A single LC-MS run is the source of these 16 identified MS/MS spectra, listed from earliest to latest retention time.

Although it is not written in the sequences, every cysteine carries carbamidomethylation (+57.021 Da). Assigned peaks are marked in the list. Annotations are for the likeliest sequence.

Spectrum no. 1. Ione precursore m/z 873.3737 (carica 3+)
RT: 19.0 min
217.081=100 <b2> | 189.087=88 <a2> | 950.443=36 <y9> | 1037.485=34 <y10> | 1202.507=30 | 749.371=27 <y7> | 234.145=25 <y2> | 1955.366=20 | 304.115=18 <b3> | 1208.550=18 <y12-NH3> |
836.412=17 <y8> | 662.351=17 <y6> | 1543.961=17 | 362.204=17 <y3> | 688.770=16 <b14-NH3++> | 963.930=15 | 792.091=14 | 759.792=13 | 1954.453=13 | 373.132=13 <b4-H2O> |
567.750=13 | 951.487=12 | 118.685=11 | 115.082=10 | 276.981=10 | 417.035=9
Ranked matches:
  SESSSQSSSHSSSQSTSNSSSNVQSK 0.90
Chemical formula: C97H160N34O51; Calculated monoisotopic mass: 2617.0972 Da; Mass error: +0.8 ppm; Protein: Accessory gland protein Acp36DE (Acp36DE, Q9V3R1); Protein's organism: Drosophila melanogaster

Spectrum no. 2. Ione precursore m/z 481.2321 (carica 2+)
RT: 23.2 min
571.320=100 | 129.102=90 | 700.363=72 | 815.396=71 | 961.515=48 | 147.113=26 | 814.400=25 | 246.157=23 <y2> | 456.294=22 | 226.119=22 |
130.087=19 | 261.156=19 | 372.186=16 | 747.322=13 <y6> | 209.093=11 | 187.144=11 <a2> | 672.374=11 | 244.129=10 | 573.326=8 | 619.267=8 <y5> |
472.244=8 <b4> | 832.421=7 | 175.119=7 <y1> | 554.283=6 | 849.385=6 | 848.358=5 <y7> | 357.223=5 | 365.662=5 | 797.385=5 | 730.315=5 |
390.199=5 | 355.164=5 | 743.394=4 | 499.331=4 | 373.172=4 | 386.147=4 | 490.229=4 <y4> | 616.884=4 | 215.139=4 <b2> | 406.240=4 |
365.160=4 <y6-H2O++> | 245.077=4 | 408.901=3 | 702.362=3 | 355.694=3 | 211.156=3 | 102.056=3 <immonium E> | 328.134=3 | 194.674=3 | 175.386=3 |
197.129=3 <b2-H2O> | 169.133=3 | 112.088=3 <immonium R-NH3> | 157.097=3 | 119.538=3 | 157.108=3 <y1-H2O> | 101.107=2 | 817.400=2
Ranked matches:
  LTQEEDAR 0.90
Chemical formula: C38H64N12O17; Calculated monoisotopic mass: 960.4512 Da; Mass error: -1.7 ppm

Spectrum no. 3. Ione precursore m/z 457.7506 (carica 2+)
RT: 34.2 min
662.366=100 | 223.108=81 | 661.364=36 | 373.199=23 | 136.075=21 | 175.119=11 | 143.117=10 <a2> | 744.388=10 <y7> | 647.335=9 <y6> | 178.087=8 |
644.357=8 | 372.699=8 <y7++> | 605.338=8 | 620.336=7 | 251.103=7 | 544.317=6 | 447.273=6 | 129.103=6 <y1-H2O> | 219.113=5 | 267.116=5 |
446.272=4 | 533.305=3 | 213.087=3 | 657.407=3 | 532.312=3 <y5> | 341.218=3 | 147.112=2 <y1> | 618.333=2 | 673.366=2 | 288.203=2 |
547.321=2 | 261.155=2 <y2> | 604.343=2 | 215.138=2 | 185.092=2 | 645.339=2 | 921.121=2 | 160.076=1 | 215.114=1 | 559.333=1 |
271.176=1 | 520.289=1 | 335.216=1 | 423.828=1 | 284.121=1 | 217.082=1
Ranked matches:
  AVPDASLNK 0.90
Chemical formula: C39H67N11O14; Calculated monoisotopic mass: 913.4869 Da; Mass error: -0.3 ppm

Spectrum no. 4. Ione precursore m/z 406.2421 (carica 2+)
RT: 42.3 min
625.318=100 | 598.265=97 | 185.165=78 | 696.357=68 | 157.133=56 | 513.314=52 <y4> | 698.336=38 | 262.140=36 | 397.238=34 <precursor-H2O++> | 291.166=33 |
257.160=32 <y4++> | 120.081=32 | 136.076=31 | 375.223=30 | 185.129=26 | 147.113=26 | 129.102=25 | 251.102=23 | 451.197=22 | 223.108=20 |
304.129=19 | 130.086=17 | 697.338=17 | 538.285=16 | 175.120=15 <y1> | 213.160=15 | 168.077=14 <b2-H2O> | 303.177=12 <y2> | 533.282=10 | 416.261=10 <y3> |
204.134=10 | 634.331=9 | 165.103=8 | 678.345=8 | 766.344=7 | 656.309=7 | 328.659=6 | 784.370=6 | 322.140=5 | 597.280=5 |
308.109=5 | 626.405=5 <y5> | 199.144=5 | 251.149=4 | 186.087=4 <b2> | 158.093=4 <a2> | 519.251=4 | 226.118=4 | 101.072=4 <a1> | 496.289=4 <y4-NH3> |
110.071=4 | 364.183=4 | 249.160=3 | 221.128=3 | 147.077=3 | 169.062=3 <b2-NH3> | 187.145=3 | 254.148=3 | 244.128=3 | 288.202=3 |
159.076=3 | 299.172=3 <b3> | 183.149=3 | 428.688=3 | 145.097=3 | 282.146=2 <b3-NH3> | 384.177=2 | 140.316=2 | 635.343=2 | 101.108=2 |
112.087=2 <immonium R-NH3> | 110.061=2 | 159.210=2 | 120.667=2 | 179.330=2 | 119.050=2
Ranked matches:
  QGLPLQR 0.98
Chemical formula: C35H62N12O10; Calculated monoisotopic mass: 810.4712 Da; Mass error: -1.9 ppm
Likely interfering peptide: LASYLDK [z=2] - 147.113 is y1, 185.129 is b2, 262.140 is y2, 375.223 is y3, 538.285 is y4, 625.318 is y5, 696.357 is y6

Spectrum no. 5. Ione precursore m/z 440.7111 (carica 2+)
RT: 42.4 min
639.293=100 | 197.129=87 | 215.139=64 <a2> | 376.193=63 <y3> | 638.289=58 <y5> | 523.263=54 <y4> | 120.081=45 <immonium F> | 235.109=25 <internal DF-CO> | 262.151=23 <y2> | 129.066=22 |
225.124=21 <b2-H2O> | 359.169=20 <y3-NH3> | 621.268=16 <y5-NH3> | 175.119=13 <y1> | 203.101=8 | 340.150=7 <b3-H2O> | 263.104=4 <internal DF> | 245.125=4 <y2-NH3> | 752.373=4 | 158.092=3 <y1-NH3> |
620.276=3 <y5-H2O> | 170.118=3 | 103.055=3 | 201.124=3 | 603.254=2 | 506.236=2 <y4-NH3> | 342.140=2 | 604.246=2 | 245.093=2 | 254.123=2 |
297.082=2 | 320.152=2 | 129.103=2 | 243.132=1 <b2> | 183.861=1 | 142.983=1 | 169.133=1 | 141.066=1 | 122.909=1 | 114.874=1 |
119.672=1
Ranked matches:
  EIDFNSR 0.99
Chemical formula: C37H57N11O14; Calculated monoisotopic mass: 879.4086 Da; Mass error: -1.1 ppm; Protein: Male fertility factor kl5 (kl-5, Q5LJN5); Protein's organism: Drosophila melanogaster

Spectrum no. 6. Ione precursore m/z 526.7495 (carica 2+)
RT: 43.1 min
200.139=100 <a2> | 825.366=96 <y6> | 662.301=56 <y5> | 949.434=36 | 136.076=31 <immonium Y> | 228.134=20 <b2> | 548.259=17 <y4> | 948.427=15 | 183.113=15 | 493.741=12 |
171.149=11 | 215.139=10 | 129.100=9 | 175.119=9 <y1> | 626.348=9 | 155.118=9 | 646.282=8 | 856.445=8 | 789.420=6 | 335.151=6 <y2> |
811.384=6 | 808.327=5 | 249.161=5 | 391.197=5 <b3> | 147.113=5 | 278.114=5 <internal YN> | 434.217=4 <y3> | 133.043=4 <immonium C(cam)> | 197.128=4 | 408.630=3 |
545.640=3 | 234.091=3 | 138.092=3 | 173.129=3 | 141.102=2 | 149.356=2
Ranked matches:
  NLYNNVCR 0.99
Chemical formula: C43H69N15O14S; Calculated monoisotopic mass: 1051.4869 Da; Mass error: -2.3 ppm; Protein: Dynein heavy chain at 62B (Dhc62B, Q7KVA7); Protein's organism: Drosophila melanogaster

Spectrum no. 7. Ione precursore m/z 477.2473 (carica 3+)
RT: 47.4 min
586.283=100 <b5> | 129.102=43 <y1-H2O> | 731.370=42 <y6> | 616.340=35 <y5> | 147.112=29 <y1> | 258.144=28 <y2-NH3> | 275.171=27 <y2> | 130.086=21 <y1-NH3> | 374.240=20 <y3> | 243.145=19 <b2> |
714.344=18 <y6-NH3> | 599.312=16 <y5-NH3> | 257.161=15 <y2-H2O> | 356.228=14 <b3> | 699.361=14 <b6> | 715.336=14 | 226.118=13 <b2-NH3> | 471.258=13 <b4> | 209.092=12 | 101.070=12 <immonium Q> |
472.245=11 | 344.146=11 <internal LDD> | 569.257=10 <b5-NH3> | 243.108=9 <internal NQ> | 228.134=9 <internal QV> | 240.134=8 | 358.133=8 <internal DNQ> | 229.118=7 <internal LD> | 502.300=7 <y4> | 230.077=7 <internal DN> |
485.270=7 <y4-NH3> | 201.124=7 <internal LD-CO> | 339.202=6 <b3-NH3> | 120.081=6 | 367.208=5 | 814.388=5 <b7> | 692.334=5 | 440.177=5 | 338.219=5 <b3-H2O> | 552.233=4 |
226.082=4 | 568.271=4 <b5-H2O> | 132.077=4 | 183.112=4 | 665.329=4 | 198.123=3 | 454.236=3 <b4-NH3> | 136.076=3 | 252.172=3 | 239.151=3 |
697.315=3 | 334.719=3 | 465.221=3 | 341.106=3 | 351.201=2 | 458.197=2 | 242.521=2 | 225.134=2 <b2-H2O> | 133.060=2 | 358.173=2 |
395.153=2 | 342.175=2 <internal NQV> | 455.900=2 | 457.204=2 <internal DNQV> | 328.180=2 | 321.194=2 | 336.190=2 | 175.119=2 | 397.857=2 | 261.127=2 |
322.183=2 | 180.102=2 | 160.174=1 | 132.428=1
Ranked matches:
  NKLDDLDNQVQK 0.99
Chemical formula: C59H100N18O23; Calculated monoisotopic mass: 1428.7209 Da; Mass error: -0.6 ppm

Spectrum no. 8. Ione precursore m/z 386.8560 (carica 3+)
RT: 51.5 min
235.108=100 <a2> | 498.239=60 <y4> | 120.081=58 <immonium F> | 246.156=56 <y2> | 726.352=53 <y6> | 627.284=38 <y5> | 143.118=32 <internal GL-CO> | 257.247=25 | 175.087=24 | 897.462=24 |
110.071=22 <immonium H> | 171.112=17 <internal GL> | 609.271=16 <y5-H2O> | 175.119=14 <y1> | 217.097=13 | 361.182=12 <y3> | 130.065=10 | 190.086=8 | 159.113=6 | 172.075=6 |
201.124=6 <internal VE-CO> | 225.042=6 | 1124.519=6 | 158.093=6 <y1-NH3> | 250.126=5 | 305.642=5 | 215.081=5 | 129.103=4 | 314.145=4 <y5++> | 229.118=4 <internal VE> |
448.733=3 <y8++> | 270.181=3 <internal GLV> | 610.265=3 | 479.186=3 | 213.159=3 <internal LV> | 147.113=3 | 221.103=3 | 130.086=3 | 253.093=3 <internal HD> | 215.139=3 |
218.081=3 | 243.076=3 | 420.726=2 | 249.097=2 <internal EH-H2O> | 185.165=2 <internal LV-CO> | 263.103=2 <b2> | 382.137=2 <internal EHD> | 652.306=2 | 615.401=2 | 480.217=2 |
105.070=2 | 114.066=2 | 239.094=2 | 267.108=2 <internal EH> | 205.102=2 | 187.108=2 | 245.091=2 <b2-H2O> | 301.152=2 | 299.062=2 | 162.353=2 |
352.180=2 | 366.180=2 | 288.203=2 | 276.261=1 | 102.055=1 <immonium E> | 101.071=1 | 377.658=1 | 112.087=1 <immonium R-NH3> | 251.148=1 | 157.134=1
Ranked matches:
  DFGLVEHDAR 0.99
Chemical formula: C50H75N15O17; Calculated monoisotopic mass: 1157.5465 Da; Mass error: -0.3 ppm; Protein: MIP05510p (CG12973, Q9VP43); Protein's organism: Drosophila melanogaster

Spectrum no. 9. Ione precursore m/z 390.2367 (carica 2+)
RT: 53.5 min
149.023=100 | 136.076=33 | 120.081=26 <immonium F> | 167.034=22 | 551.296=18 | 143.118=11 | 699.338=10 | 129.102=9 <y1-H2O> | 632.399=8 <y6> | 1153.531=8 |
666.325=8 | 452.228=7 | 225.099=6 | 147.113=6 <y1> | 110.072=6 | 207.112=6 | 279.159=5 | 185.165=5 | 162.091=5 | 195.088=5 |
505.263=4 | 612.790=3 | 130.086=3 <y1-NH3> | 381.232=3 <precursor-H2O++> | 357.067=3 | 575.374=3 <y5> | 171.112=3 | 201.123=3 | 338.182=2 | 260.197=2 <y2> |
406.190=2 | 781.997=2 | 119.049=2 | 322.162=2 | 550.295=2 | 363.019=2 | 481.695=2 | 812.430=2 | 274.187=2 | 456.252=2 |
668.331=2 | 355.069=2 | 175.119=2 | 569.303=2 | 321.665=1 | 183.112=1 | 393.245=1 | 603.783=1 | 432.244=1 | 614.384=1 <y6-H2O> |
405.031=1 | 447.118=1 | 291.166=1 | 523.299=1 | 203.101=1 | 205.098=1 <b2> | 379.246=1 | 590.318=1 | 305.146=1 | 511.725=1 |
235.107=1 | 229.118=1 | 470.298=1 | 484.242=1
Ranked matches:
  FGTLTLK 0.90
Chemical formula: C37H62N8O10; Calculated monoisotopic mass: 778.4589 Da; Mass error: -0.1 ppm; Protein: Rhea, isoform B (rhea, Q9VSL8); Protein's organism: Drosophila melanogaster

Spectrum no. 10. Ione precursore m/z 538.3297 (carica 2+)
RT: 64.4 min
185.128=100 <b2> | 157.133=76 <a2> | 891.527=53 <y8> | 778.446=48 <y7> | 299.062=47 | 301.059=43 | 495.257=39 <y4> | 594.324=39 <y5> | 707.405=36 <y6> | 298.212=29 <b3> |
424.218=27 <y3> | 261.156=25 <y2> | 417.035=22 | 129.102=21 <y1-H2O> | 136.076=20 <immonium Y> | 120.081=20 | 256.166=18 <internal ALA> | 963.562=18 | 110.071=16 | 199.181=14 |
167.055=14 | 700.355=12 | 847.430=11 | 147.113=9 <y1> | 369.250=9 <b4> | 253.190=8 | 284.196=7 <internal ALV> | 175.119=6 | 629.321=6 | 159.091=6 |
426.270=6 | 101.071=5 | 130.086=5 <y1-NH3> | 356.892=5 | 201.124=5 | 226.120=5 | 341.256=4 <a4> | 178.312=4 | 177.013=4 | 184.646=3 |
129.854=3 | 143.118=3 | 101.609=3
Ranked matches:
  IALALVAYNK 0.99
Chemical formula: C51H86N12O13; Calculated monoisotopic mass: 1074.6437 Da; Mass error: +1.0 ppm

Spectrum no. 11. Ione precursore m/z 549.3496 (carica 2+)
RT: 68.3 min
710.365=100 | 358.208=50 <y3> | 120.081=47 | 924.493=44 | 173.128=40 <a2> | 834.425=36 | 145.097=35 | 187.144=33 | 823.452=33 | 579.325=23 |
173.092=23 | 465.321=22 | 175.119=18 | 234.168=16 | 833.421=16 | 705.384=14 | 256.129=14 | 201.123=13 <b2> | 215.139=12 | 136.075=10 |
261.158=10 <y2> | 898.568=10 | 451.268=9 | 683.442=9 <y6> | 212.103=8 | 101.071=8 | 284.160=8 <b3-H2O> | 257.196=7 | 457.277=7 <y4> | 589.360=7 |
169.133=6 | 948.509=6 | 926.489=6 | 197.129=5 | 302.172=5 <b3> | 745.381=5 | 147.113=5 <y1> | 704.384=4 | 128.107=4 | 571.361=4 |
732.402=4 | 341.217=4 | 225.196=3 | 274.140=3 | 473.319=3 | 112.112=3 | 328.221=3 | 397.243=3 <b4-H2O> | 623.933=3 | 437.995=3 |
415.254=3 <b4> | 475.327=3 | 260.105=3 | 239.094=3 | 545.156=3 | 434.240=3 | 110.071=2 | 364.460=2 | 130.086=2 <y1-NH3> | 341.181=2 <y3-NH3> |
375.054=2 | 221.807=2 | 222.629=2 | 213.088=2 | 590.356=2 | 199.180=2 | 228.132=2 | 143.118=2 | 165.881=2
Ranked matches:
  SITILLVPNK 0.99
Chemical formula: C51H92N12O14; Calculated monoisotopic mass: 1096.6856 Da; Mass error: -0.9 ppm; Protein: Uncharacterized protein, isoform B (Dmel\CG15824, Q9VPV1); Protein's organism: Drosophila melanogaster
Likely interfering peptide: TATIMQYLR [z=2] - 173.092 is b2, 175.119 is y1, 274.140 is b3, 451.268 is y3, 579.325 is y4, 710.365 is y5, 823.452 is y6, 924.493 is y7

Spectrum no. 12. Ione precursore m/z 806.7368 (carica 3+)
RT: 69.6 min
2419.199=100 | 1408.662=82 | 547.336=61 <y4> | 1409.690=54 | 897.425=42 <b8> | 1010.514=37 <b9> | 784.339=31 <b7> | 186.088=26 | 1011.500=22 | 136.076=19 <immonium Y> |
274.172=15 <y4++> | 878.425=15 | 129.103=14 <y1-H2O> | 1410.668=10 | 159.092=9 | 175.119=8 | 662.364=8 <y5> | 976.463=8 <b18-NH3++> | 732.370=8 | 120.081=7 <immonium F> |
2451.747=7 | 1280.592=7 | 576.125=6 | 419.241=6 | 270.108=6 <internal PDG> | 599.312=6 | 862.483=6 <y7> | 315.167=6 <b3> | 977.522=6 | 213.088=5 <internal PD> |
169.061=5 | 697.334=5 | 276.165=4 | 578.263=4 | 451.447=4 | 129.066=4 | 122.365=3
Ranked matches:
  KDAPENEIIPDGYNSLDPFRK 0.90
Chemical formula: C107H164N28O36; Calculated monoisotopic mass: 2417.1863 Da; Mass error: +0.9 ppm; Protein: Male fertility factor kl3 (kl-3, A8Y5B7); Protein's organism: Drosophila melanogaster

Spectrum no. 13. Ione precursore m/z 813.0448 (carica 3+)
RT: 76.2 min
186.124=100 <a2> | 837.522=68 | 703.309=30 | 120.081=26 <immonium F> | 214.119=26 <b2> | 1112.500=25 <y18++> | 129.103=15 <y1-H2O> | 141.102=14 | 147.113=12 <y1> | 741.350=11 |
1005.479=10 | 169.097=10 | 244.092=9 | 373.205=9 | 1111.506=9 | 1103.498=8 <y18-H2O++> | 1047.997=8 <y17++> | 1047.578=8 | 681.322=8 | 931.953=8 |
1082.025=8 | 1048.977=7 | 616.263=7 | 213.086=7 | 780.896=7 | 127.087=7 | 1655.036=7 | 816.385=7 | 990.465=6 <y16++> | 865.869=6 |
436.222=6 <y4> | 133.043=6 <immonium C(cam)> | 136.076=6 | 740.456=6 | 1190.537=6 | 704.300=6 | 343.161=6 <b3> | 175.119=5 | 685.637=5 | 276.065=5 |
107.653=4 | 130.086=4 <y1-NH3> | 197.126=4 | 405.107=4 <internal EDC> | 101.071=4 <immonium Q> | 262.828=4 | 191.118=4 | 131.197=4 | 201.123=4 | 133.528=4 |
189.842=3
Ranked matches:
  NVEDCFQLLEEHM[+15.9949]VQISAMK 0.90
Chemical formula: C103H165N27O35S3; Calculated monoisotopic mass: 2436.1124 Da; Mass error: +0.1 ppm

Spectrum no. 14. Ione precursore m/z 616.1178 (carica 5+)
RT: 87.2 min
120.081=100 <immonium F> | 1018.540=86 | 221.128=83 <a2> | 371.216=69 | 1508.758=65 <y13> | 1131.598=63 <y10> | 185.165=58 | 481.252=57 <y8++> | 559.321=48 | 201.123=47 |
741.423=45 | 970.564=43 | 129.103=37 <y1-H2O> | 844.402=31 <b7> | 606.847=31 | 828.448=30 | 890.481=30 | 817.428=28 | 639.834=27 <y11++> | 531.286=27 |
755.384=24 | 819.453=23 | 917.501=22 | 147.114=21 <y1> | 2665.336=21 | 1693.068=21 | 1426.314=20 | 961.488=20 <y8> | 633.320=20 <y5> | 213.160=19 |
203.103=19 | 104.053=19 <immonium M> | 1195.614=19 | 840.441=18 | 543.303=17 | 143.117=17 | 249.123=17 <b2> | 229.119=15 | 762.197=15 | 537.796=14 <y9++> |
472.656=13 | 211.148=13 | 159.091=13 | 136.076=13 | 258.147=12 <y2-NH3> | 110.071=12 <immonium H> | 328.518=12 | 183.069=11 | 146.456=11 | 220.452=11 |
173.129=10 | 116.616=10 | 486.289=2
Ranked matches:
  TFMDHVLKPSIEAVTEFGLAEKEQTQK 0.90
Chemical formula: C137H218N34O44S; Calculated monoisotopic mass: 3075.5587 Da; Mass error: -2.0 ppm; Protein: Male fertility factor kl3 (kl-3, A8Y5B7); Protein's organism: Drosophila melanogaster

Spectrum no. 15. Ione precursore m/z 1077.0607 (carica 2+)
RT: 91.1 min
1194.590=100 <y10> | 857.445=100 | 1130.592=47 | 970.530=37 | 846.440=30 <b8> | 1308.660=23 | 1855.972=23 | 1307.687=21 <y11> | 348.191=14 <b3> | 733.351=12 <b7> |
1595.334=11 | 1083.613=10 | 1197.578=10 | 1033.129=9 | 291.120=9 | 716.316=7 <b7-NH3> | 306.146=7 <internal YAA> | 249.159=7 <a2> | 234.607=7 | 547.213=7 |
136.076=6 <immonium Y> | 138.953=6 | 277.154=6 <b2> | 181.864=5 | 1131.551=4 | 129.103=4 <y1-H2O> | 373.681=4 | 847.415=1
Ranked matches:
  IYAAAENILPGCLFNM[+15.9949]IVK 0.90
Chemical formula: C98H157N23O27S2; Calculated monoisotopic mass: 2152.1061 Da; Mass error: +0.4 ppm

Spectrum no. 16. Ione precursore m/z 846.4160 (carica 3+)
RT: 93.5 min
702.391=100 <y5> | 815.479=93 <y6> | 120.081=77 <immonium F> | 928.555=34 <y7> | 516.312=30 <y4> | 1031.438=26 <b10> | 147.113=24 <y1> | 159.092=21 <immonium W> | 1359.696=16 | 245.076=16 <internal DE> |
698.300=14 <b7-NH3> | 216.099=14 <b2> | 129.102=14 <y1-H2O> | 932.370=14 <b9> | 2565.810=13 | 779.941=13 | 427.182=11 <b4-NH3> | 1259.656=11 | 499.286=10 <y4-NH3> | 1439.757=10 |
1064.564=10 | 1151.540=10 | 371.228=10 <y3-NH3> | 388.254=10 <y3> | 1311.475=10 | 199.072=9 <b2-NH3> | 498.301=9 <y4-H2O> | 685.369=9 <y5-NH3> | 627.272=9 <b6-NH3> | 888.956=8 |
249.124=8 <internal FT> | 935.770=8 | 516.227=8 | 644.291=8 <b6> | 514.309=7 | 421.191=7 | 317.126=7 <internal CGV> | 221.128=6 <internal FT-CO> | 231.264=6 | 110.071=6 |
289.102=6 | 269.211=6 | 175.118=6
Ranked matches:
  QSLDEAACGVFTNSEILWQQIK 0.90
Chemical formula: C111H173N29O37S; Calculated monoisotopic mass: 2536.2268 Da; Mass error: -0.2 ppm; Protein: Cytosol aminopeptidase (S-Lap1, Q9VSM6); Protein's organism: Drosophila melanogaster

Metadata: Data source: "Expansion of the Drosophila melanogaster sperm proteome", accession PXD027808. Sample from Drosophila melanogaster. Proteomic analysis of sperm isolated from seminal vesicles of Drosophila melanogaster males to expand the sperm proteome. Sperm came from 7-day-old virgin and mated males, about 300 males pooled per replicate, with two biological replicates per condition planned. Sperm in LDS buffer with reducing agent, 1D SDS-PAGE, in-gel trypsin digestion; nano C18 EASY-spray column, 120 min acetonitrile gradient; Q Exactive, data-dependent Top 20 MS/MS. The sample: strain: w1118; material: sperm from seminal vesicles; time: 7 days old; medium: cornmeal medium. Enzyme: trypsin. Measurements were performed with Q Exactive as the instrument.